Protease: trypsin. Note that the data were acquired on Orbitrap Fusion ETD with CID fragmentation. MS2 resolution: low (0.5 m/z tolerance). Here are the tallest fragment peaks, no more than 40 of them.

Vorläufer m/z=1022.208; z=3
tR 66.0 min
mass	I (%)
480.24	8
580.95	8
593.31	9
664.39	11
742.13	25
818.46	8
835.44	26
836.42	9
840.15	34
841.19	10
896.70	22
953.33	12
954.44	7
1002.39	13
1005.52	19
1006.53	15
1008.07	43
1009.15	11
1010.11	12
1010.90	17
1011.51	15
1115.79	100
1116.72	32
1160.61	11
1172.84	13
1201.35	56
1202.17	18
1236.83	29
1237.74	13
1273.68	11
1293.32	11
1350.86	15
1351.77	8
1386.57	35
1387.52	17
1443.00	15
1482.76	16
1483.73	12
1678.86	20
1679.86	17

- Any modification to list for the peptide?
  Yes; carbamylation on the N-terminus.

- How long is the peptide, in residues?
  It has 30 residues.

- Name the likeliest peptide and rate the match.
  (carb)-HIADLAGNPEVILPVPAFNVINGGSHAGNK, 0.85; else anything else, 0.15

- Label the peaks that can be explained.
  * 480.24 = b4
* 580.95 = b11(2+)
* 593.31 = b5
* 664.39 = b6
* 742.13 = y15(2+)
* 818.46 = b8-NH3
* 835.44 = b8
* 836.42 = b8 iso1
* 840.15 = y17(2+)
* 896.70 = y18(2+)
* 953.33 = y19(2+)
* 1002.39 = y20(2+)
* 1115.79 = y22(2+)
* 1160.61 = b11
* 1172.84 = y23(2+)
* 1201.35 = y24(2+)
* 1236.83 = y25(2+)
* 1273.68 = b12
* 1293.32 = y26(2+)
* 1350.86 = y27(2+)
* 1386.57 = y28(2+)
* 1443.00 = y29(2+)
* 1482.76 = y15
* 1678.86 = y17

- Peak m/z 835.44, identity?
  The signal at m/z 835.44 is annotated b8: the first 8 residues (HIADLAGN), charge 1+.

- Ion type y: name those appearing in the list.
  y15, y17, y18, y19, y20, y22, y23, y24, y25, y26, y27, y28 and y29.

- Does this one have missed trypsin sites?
  No, none.